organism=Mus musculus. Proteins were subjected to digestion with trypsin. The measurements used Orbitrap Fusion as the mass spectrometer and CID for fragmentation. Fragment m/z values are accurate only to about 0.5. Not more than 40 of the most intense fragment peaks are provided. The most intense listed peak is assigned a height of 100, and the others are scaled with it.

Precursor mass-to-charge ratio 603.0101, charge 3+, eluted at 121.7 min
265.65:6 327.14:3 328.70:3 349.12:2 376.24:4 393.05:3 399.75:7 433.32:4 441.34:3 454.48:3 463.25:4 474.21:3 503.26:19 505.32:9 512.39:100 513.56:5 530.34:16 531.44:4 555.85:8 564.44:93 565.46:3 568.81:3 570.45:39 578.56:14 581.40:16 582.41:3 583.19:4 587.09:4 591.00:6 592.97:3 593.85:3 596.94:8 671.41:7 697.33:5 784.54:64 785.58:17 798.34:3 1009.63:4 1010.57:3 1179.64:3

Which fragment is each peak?
* 512.39 = y8^2
* 784.54 = b5
* 570.45 = precursor-H3PO4^3
* 503.26 = y8-H2O^2
* 785.58 = b5 isotope
* 530.34 = y3
* 505.32 = b8^2
* 555.85 = b9^2
* 596.94 = precursor-H2O^3
* 671.41 = b4
* 399.75 = y5^2
* 265.65 = y3^2
* 697.33 = y4
* 531.44 = y3 isotope
* 463.25 = y8-H3PO4^2
* 376.24 = y1
* 1009.63 = b8
* 433.32 = y2
* 568.81 = y9^2
* 798.34 = y5
* 1179.64 = b10-H3PO4
* 1010.57 = b8 isotope
* 441.34 = b6^2
* 349.12 = y4^2

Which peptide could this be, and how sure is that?
* (+229.16)-VITQIPGATS(+79.97)PGK(+229.16) [confident, 99%]

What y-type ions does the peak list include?
y1, y2, y3, y4, y5, y8 and y9.

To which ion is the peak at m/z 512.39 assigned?
m/z 512.39 is y8^2: the last 8 residues (PGATSPGK), charge 2+.